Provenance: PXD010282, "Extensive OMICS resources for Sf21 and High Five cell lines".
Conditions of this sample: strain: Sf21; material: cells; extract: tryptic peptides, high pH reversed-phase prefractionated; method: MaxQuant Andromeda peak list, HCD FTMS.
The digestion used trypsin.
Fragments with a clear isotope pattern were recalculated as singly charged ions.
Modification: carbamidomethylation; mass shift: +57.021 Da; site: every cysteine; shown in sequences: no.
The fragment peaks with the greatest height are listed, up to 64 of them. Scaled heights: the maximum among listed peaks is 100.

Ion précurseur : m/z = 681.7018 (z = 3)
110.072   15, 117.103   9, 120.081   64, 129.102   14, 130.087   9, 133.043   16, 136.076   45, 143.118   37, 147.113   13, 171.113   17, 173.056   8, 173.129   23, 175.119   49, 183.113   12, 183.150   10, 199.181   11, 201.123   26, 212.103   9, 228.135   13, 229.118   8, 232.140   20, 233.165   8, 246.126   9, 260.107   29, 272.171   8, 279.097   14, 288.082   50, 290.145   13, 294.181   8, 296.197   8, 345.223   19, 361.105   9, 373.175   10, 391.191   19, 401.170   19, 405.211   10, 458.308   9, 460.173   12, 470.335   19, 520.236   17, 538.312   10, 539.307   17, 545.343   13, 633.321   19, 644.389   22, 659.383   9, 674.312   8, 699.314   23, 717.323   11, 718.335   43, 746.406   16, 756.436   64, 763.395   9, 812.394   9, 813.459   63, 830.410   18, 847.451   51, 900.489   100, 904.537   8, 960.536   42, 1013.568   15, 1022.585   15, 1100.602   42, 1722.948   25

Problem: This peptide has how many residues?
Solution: It contains 19 residues.

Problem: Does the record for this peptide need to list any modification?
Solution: No, none to report.

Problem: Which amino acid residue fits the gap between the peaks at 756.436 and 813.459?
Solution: They sit 57.023 apart, and that matches glycine (G) (residue mass 57.021).

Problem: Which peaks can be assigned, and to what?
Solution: 900.489 y9, 756.436 y7, 813.459 y8, 175.119 y1, 1100.602 y11, 260.107 b2, 699.314 b6-H2O, 232.140 y2, 345.223 y3, 830.410 b7, 133.043 immonium C(cam), 1013.568 y10, 545.343 y5, 717.323 b6, 659.383 y6, 458.308 y4, 812.394 b7-H2O

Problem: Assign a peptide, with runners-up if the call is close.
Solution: VCIQDTLISLSGPNSIIGR (very high, 99%)

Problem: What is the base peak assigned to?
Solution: The peak at m/z 900.489 is assigned to y9, which represents the last 9 residues (SGPNSIIGR), charge 1+.

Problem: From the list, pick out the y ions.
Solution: y1, y2, y3, y4, y5, y6, y7, y8, y9, y10 and y11.

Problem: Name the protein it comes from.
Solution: Superoxide dismutase [Cu-Zn] (LOC118276181, A0A9E8G712, Spodoptera frugiperda), residues 96 to 114 (not unique: other genes encoding it, 1).

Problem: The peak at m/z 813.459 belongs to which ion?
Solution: m/z 813.459 represents y8, namely the last 8 residues (GPNSIIGR), charge 1+.